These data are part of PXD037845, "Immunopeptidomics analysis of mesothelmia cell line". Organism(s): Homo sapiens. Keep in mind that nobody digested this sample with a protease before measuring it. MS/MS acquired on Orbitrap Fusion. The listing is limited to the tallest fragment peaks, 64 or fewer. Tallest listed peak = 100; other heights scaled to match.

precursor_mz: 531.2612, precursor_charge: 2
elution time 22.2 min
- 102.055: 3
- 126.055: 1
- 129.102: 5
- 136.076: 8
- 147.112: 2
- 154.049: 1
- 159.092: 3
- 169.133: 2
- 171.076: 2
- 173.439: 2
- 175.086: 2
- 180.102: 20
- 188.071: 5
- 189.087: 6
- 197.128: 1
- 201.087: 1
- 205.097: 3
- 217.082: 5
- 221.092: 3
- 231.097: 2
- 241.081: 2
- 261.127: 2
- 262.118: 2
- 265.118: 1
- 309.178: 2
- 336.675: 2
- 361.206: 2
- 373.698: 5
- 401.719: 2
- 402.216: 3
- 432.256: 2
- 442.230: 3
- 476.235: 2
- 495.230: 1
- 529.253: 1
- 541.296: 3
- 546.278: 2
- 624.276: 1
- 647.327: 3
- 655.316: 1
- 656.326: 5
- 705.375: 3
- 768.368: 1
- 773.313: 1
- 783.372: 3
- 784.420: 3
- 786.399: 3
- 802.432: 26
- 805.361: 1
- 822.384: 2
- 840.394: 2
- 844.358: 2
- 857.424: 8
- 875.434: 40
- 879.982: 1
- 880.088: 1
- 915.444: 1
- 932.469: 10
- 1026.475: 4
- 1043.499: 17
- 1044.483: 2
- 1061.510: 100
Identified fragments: y1 = 205.10 | y2 = 262.12 | y4 = 546.28 | y5 = 647.33 | y6++ = 402.22 | y7 = 932.47 | b5++ = 336.68 | b7 = 857.42 | y4-NH3 = 529.25 | y6-NH3 = 786.40 | y7-NH3 = 915.44 | b2-H2O = 241.08 | b5-NH3 = 655.32 | b6-NH3 = 783.37 | b7-NH3 = 840.39 | a1 = 102.06 | a2 = 231.10 | precursor = 1061.51 | imm. W = 159.09
Possible peptides: {"EERTRQGW": "high"}
Modifications: none
Monoisotopic mass: 1060.5050 Da
Explained intensity: 43%
Bond coverage: 7 of 7
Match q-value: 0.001
Protein match: Activator of 90 kDa heat shock protein ATPase homolog 1 (AHSA1, O95433)
Taxon: Homo sapiens
Precursor neutral mass: 1060.508 Da
Residues the ladder does not order: none